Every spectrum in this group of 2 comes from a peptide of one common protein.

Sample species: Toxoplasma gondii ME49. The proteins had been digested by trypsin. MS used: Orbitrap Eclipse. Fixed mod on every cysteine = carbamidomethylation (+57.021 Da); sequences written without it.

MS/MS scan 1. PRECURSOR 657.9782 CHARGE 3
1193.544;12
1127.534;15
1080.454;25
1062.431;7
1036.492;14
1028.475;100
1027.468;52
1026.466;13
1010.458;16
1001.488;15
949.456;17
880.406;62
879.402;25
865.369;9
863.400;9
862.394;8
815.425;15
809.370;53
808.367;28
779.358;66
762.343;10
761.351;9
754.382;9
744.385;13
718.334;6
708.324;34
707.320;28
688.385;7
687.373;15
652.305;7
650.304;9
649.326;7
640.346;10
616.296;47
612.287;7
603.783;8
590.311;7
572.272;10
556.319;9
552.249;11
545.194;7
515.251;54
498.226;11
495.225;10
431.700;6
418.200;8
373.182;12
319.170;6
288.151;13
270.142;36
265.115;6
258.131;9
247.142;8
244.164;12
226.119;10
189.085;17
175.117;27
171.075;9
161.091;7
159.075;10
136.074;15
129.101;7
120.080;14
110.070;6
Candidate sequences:
* TGAQHGPSEASGLYTPQDR (prob. 0.99)
Marked peaks: 175.12 [y1], 418.20 [y3], 515.25 [y4], 258.13 [y4^2], 616.30 [y5], 779.36 [y6], 949.46 [y8], 1036.49 [y9], 159.08 [b2], 495.23 [b5], 552.25 [b6], 865.37 [b9], 1080.45 [b12], 1193.54 [b13], 498.23 [y4-NH3], 761.35 [y6-H2O], 762.34 [y6-NH3], 110.07 [imm H], 136.07 [imm Y]

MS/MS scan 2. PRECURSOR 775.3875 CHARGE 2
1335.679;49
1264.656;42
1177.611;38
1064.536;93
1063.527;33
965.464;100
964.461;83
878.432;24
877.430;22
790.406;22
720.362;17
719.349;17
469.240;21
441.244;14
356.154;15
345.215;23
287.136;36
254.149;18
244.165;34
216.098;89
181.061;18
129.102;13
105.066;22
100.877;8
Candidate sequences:
* SQASLVSSASASETPK (prob. 0.99)
Marked peaks: 244.17 [y2], 345.22 [y3], 790.41 [y8], 877.43 [y9], 964.46 [y10], 1063.53 [y11], 216.10 [b2], 287.14 [b3], 129.10 [y1-H2O], 356.15 [b4-H2O], 469.24 [b5-H2O], 878.43 [y9 iso1], 965.46 [y10 iso1]

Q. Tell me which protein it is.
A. Uncharacterized protein (TGME49_227000, S8F125).

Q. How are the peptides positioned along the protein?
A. TGAQHGPSEASGLYTPQDR (290-308), SQASLVSSASASETPK (511-526).

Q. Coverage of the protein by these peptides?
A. 3%, that is 35 of 1082 residues.